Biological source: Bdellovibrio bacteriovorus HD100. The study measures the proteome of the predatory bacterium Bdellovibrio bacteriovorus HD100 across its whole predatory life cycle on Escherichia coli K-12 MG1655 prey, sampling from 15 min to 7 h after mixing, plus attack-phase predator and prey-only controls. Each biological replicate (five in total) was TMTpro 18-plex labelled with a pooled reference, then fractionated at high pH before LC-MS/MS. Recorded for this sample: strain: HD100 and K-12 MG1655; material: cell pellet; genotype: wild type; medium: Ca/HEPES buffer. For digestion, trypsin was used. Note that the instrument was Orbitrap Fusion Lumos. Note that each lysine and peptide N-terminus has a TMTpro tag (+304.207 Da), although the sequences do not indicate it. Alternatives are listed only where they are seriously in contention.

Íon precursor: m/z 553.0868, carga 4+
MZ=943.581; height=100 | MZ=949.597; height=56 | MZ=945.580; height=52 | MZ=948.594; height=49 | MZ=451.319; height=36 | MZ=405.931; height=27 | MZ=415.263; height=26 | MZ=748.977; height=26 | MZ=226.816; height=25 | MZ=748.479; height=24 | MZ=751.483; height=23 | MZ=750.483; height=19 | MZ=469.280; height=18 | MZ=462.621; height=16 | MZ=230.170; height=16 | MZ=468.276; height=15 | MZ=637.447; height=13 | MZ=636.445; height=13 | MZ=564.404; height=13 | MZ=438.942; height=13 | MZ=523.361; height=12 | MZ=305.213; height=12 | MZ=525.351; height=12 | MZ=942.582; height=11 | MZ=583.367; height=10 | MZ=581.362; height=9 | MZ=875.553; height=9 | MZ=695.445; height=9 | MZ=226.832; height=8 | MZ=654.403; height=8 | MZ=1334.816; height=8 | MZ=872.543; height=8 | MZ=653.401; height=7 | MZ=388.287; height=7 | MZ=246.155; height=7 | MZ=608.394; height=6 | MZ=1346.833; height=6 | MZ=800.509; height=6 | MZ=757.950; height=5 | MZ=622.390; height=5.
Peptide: IKAQGHAAEMLK, secure
PTMs: only the fixed ones | Formula: C80[13C]21H172N20[15N]6O25S | Monoisotopic mass: 2208.3234 Da | Cleavages seen: 7 of 11 | Precursor neutral mass: 2208.318 Da
Identified fragments: 305.213 (whole tag), 415.263 (b6^3+), 438.942 (b7^3+), 451.319 (y1), 462.621 (b8^3+), 525.351 (b4^2+), 564.404 (y2), 622.390 (b6^2+), 695.445 (y3), 757.950 (b9^2+)